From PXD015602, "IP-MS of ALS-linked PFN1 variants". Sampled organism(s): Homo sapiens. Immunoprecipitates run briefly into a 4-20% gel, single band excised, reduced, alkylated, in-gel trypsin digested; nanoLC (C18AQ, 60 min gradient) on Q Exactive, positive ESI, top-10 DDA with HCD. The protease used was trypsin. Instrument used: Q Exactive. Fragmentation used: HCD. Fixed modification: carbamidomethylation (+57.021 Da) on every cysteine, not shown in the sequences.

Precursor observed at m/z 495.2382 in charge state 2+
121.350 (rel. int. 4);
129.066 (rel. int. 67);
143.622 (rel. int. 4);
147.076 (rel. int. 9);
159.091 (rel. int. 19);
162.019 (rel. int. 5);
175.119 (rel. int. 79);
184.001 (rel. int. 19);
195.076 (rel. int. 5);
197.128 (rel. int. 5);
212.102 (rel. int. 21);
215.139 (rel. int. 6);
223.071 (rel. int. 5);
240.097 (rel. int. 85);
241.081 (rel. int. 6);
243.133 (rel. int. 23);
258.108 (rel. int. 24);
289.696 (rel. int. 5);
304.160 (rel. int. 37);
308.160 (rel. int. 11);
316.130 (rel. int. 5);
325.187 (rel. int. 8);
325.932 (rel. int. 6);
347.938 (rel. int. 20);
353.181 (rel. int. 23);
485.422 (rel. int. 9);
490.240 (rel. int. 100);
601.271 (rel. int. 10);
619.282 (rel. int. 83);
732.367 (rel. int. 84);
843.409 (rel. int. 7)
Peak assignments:
y1 +R	175.119
y2 +E	304.160
y3 +W	490.240
y4 +E	619.282
y5 +L	732.367
b2 +EQ	258.108
y4-H2O	601.271
b2-H2O	240.097
b2-NH3	241.081
b3-H2O	353.181
int. LE-CO	215.139
int. LE	243.133
int. EW	316.130
W immonium	159.091
Interpretation: EQLEWER (very strong, 99%)
Error: +0.4 ppm
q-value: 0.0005
Source protein: Protein enabled homolog (ENAH, Q8N8S7)
Residues: 254-260
Protein's organism: Homo sapiens